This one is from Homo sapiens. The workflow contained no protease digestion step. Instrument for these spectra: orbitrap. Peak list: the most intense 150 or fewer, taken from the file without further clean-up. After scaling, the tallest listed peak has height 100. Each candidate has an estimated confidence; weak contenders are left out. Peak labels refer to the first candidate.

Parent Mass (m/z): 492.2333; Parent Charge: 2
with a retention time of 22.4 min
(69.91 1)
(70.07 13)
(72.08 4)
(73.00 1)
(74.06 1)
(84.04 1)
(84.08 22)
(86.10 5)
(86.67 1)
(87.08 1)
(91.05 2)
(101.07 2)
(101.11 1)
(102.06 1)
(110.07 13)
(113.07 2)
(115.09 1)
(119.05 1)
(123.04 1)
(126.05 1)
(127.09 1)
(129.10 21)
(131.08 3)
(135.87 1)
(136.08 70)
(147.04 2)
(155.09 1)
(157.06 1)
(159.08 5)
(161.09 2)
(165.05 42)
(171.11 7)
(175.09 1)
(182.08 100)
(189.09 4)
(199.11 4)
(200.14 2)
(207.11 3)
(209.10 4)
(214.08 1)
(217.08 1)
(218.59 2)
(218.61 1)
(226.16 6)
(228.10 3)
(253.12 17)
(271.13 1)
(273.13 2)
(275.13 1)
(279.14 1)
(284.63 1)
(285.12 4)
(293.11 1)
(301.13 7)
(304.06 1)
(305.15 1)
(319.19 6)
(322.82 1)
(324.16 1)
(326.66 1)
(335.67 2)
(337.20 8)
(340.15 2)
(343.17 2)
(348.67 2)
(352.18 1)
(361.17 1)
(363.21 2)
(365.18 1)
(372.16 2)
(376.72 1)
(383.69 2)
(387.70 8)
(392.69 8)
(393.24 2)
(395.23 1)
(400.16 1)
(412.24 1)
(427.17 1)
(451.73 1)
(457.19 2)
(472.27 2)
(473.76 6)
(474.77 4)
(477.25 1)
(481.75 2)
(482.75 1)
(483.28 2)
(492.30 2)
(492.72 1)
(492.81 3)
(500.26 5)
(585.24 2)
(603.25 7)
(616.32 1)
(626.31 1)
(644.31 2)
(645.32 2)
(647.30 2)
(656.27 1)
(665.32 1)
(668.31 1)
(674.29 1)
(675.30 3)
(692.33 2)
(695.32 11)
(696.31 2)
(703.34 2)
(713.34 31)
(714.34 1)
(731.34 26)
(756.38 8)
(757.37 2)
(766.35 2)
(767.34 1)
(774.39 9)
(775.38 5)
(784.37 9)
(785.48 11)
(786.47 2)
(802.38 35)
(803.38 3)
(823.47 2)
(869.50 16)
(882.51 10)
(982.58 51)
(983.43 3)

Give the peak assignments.
182.08 -> y1, 253.12 -> y2, 340.15 -> y3, 200.14 -> b2, 337.20 -> b3, 500.26 -> b4, 279.14 -> b5²⁺, 644.31 -> b6, 731.34 -> b7, 802.38 -> b8, 319.19 -> b3-H2O, 626.31 -> b6-H2O, 713.34 -> b7-H2O, 784.37 -> b8-H2O, 392.69 -> b8-H2O²⁺, 101.11 -> a1, 472.27 -> a4, 616.32 -> a6, 703.34 -> a7, 774.39 -> a8, 131.08 -> internal SA-CO, 159.08 -> internal SA, 209.10 -> internal AH, 273.13 -> internal HY-CO, 301.13 -> internal HY, 372.16 -> internal AHY, 84.08 -> Imm-K-NH3, 110.07 -> Imm-H, 136.08 -> Imm-Y, 714.34 -> b7-H2O M+1, 803.38 -> b8 M+1

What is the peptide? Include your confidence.
KAHYGSSAY
Certainty: very strong

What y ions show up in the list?
y1, y2 and y3.

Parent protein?
DNA-directed RNA polymerase I subunit RPA1 (POLR1A, O95602), residues 751 to 759.

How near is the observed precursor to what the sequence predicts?
Since the calculated m/z is 492.2327, the error works out to +1.2 ppm.

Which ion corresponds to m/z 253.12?
For m/z 253.12, the assignment is y2: the last 2 residues (AY), charge 1+.